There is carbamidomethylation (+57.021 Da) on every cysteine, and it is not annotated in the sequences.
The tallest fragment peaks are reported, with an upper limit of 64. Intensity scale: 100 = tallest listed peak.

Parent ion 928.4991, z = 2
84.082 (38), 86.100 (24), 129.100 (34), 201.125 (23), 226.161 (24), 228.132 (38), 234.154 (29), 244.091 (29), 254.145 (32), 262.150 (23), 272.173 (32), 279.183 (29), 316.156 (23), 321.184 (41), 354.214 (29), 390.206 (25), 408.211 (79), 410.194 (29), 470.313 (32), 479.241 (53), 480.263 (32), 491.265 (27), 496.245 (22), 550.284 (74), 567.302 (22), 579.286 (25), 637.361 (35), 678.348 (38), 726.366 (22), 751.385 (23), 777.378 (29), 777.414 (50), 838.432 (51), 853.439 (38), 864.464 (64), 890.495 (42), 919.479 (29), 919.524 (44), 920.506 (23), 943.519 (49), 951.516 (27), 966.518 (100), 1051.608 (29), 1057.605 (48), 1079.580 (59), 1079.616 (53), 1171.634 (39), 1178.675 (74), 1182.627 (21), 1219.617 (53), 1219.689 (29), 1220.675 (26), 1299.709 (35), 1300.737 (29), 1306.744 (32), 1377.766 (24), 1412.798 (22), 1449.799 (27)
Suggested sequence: KPAGPSVSELIVQAASSSK
ID confidence: very strong
Modified residues: none
Calculated monoisotopic mass: 1855.0051 Da
Intensity explained: 41%
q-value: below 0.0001
From protein: Histone H1.1 (H1-1, Q02539)
Location: 37-55
Organism: Homo sapiens
Precursor neutral mass: 1854.984 Da
Stretches of unproven order: P2-G4, P5-V7, S8-E9, S16-K19
Peak assignments: 408.211: y4; 479.241: y5; 550.284: y6; 678.348: y7; 777.414: y8; 890.495: y9; 864.464: y18++; 354.214: b4; 637.361: b7; 853.439: b9; 966.518: b10; 1079.616: b11; 1178.675: b12; 1306.744: b13; 1377.766: b14; 390.206: y4-H2O; 279.183: b3-H2O; 84.082: K-NH3 immonium

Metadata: Species: Homo sapiens. Tryptic peptides from 4 µg cell lysate, injected onto 2 m monolithic silica C18 capillary column (100 µm i.d.), 8 h gradient at 500 nL/min, TripleTOF 5600. Recorded for this sample: material: induced pluripotent stem cells; strain: 32R1-P32. Digestion of the proteins employed trypsin. The mass spectrometer was TripleTOF 5600.